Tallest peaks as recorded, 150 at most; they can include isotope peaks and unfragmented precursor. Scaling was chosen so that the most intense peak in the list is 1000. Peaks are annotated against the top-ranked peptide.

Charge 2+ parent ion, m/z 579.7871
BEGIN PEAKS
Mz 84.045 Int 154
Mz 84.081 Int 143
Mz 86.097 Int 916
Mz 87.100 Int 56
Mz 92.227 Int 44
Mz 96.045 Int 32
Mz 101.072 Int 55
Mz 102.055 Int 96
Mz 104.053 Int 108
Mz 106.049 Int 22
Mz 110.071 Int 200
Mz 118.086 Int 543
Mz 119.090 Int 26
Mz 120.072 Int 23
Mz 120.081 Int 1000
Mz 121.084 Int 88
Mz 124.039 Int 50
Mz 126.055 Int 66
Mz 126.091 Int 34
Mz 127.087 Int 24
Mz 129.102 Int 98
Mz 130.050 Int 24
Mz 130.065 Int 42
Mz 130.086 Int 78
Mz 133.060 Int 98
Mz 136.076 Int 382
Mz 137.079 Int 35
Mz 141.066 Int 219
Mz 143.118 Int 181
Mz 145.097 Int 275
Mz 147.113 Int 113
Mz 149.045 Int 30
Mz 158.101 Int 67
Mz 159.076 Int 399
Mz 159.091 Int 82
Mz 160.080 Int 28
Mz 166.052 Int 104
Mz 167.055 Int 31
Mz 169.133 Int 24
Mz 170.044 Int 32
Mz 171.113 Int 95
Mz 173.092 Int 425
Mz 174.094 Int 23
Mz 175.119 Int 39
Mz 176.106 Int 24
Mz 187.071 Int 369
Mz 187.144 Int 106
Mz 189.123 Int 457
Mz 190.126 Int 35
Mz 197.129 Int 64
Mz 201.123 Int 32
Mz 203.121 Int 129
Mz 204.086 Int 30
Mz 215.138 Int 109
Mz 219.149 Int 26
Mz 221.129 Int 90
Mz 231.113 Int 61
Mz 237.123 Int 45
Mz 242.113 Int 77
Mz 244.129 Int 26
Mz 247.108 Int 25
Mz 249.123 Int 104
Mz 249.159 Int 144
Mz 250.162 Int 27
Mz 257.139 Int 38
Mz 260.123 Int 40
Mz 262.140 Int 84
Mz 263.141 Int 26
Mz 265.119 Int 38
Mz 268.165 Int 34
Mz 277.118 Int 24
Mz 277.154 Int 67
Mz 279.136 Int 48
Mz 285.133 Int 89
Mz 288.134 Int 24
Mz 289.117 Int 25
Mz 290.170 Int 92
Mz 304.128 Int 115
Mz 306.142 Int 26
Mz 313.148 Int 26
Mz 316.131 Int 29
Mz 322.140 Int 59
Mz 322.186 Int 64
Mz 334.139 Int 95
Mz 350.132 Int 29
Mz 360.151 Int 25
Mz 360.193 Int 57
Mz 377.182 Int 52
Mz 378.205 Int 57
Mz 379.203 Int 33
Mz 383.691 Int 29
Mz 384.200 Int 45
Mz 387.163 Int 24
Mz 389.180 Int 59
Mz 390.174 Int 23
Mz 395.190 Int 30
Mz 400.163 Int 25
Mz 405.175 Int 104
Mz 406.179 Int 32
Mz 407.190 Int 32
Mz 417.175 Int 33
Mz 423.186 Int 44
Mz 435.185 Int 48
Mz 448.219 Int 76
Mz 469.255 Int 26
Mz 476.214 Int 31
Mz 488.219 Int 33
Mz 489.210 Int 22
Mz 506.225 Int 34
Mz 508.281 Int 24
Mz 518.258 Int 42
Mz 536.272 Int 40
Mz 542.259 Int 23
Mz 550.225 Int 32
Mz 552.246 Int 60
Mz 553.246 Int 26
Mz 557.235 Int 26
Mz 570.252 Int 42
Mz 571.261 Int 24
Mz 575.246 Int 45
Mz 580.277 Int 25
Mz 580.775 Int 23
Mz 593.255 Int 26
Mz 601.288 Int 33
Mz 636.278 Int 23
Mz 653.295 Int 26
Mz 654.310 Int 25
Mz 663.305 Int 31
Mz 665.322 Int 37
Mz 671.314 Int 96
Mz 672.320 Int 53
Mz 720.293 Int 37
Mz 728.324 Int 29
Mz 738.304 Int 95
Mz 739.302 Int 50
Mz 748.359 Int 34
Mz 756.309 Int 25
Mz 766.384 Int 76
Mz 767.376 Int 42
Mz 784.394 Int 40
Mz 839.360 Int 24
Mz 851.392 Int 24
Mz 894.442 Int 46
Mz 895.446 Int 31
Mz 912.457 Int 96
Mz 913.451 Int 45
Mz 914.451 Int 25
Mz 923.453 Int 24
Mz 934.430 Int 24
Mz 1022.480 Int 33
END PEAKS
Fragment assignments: 118.086 y1+, 189.123 y2+, 290.170 y3+, 187.071 b2+, 334.139 b3+, 435.185 b4+, 593.255 b6+, 171.113 y2-H2O+, 316.131 b3-H2O+, 417.175 b4-H2O+, 575.246 b6-H2O+, 738.304 b7-H2O+, 851.392 b8-H2O+, 159.076 a2+, 306.142 a3+, 407.190 a4+, 145.097 int TA-CO, 173.092 int TA, 187.144 int IT-CO, 197.129 int IT-H2O, 215.138 int IT, 221.129 int FT-CO, 231.113 int FT-H2O, 237.123 int TY-CO, 242.113 int TGT-H2O, 247.108 int TY-H2O, 249.123 int FT, 249.159 int YI-CO, 260.123 int TGT, 265.119 int TY, 277.118 int EF, 277.154 int YI, 304.128 int GTY-H2O, 322.140 int GTY, 423.186 int TGTY, 84.045 immonium E-H2O, 86.097 immonium L/I, 102.055 immonium E, 120.081 immonium F, 136.076 immonium Y, 87.100 immonium L/I isotope, 119.090 y1+ isotope, 121.084 immonium F isotope, 137.079 immonium Y isotope, 160.080 a2+ isotope, 174.094 int TA isotope, 190.126 y2+ isotope, 250.162 int YI-CO isotope, 739.302 b7-H2O+ isotope
Best candidate: GEFTGTYITAV 0.99
Mass error: -0.7 ppm
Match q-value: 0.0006
Protein match: Avidin (AVD, P02701)
Residues: 51-61
Organism: Gallus gallus
Termini: one end was not made by the enzyme
Order not fixed by the main ion series: G1-E2, G5-T6, Y7-I8

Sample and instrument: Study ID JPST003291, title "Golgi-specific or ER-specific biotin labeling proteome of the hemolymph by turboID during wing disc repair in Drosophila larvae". Sample origin: Drosophila melanogaster. Sample conditions: material: larval hemolymph; genotype: fat body Mgat2-V5-TurboID (Golgi-targeted); treatment: wing disc ablation. The digest was prepared with trypsin. Fragmentation was carried out by HCD, with Q Exactive as the instrument.